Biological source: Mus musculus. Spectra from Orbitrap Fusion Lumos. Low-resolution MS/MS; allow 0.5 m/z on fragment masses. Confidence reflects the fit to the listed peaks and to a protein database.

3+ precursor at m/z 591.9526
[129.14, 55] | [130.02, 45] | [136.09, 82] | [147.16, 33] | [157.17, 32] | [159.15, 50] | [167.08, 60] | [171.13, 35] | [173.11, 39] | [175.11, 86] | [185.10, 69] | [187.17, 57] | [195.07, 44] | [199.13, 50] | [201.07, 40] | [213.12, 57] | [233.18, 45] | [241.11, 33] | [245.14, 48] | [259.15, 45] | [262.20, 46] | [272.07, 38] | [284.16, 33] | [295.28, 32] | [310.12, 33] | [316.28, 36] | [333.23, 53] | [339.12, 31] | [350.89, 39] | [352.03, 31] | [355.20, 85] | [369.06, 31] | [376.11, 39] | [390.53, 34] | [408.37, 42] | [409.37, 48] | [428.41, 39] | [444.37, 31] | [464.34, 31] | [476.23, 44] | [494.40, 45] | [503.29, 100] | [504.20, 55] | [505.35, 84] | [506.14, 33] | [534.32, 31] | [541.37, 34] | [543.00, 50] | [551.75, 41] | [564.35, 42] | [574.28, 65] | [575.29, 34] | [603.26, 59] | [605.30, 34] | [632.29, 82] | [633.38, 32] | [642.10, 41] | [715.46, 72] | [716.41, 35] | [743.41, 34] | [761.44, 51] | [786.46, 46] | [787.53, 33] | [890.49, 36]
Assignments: 503.29 y(5) | 175.11 y(1) | 505.35 b(5)-H3PO4 | 632.29 y(6) | 715.46 b(7)-H3PO4 | 603.26 b(5) | 333.23 y(3) | 761.44 y(7) | 262.20 y(2) | 890.49 y(8) | 716.41 b(7)-H3PO4 M+1 | 633.38 y(6) M+1 | 157.17 y(1)-H2O
Likeliest peptide: LNT[Phospho]PPPLAEEEGLASR
Posterior probability: 0.99
Modified residues: phosphorylation on T3 | Elemental formula: C73H121N20O29P | Calculated monoisotopic mass: 1772.8346 Da | Matched intensity: 26% | Organism: Mus musculus | Order not shown by the fragments: L1-P5, P6-A8, G12-L13